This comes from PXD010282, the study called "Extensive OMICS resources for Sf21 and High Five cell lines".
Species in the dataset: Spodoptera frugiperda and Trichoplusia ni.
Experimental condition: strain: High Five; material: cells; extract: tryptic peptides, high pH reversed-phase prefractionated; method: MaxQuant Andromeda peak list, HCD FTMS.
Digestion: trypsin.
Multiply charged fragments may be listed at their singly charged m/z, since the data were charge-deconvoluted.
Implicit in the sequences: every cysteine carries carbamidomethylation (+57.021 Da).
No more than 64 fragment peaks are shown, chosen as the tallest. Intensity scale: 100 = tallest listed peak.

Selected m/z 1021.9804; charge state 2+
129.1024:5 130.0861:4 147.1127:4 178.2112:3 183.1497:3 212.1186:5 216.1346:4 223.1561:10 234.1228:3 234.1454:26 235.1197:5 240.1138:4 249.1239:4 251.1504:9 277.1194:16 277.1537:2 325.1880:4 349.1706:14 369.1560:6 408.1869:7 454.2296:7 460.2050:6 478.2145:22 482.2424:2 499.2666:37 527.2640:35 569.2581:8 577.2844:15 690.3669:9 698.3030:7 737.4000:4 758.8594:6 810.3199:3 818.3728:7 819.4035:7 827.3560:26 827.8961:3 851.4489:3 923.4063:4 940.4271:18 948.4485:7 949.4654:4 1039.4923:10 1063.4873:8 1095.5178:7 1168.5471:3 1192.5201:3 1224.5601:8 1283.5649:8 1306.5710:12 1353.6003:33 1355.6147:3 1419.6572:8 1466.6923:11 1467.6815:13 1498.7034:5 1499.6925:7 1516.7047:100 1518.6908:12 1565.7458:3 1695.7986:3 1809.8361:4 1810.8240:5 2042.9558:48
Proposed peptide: FELHPLNEDEELVEDSK
Reliability: 0.99
PTMs: none
Elemental formula: C89H135N21O34
Calculated mass: 2041.9480 Da
Error: -0.9 ppm
Intensity explained: 82%
Bond coverage: 14 of 16
Annotated peaks: 129.1024 y1-H2O, 130.0861 y1-NH3, 147.1127 y1, 216.1346 y2-H2O, 223.1561 int(LH-CO), 234.1454 y2, 235.1197 int(HP), 249.1239 a2, 251.1504 int(LH), 277.1194 b2, 325.1880 int(PLN), 349.1706 y3, 454.2296 int(PLNE), 460.2050 y4-H2O, 478.2145 y4, 499.2666 a4, 527.2640 b4, 569.2581 int(PLNED), 577.2844 y5, 690.3669 y6, 698.3030 int(PLNEDE), 737.4000 b6, 758.8594 y13++, 818.3728 y14-H2O++, 819.4035 y7, 851.4489 b7, 940.4271 b16-NH3++, 948.4485 y8, 1063.4873 y9, 1095.5178 b9, 1192.5201 y10, 1224.5601 b10, 1306.5710 y11, 1353.6003 b11, 1419.6572 y12, 1466.6923 b12, 1498.7034 y13-H2O, 1499.6925 y13-NH3, 1516.7047 y13, 1565.7458 b13, 1809.8361 b15, 1810.8240 b15 13C, 2042.9558 parent